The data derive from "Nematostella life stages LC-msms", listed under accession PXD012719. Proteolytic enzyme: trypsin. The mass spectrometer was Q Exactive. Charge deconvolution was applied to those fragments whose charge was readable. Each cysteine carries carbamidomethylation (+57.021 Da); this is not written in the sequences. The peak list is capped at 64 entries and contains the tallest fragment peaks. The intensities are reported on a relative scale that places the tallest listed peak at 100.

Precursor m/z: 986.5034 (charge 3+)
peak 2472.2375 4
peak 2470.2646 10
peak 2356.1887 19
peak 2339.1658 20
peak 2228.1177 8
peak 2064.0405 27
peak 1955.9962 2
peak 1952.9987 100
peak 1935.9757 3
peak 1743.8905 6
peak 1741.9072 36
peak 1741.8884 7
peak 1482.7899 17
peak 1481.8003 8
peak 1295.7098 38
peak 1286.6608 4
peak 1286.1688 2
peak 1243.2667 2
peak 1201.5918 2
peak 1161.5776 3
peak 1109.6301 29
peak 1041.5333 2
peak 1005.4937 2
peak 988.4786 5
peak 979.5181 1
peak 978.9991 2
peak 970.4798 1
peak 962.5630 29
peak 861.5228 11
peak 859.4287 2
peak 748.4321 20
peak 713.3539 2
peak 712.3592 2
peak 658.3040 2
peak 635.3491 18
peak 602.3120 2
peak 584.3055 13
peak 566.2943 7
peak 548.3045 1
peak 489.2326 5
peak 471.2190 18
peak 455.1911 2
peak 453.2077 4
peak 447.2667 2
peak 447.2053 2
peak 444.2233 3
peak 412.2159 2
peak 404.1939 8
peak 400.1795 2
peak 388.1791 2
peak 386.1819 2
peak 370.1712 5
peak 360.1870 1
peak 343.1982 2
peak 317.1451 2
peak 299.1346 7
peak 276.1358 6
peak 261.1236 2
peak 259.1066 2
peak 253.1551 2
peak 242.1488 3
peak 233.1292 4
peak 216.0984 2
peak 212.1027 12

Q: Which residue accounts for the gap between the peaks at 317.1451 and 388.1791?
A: The spacing comes out at 71.0340. That corresponds to alanine (A), residue mass 71.0371.

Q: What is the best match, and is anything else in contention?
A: ATSGATIQFQPNPYWWFTIISTSGKR
Match probability: 98%

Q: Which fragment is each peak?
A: int(PN) at 212.1027, int(SGA) at 216.0984, int(PY-CO) at 233.1292, int(IQ) at 242.1488, int(PY) at 261.1236, int(QF) at 276.1358, b4-H2O at 299.1346, b4 at 317.1451, int(TIQ) at 343.1982, a5 at 360.1870, b5-H2O at 370.1712, b5 at 388.1791, int(QFQ) at 404.1939, int(PYW) at 447.2053, y4 at 447.2667, b6-H2O at 471.2190, b6 at 489.2326, b7-H2O at 584.3055, b7 at 602.3120, y6 at 635.3491, b8-H2O at 712.3592, b8-NH3 at 713.3539, y7 at 748.4321, b9-H2O at 859.4287, y8 at 861.5228, y9 at 962.5630, b10-NH3 at 988.4786, b10 at 1005.4937, y10 at 1109.6301, y11 at 1295.7098, y12 at 1481.8003, y14 at 1741.9072, y16-NH3 at 1935.9757, y16 at 1952.9987, y17-NH3 at 2064.0405, y18 at 2228.1177, y19-NH3 at 2339.1658, y19 at 2356.1887

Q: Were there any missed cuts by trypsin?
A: Yes: after K25 (1 in all).

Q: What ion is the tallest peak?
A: You are looking at y16 at m/z 1952.9987, which corresponds to the last 16 residues (PNPYWWFTIISTSGKR), charge 1+.

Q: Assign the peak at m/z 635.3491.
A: At m/z 635.3491 the ion is y6, which denotes the last 6 residues (STSGKR), charge 1+.

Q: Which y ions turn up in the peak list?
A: y4, y6, y7, y8, y9, y10, y11, y12, y14, y16, y18 and y19.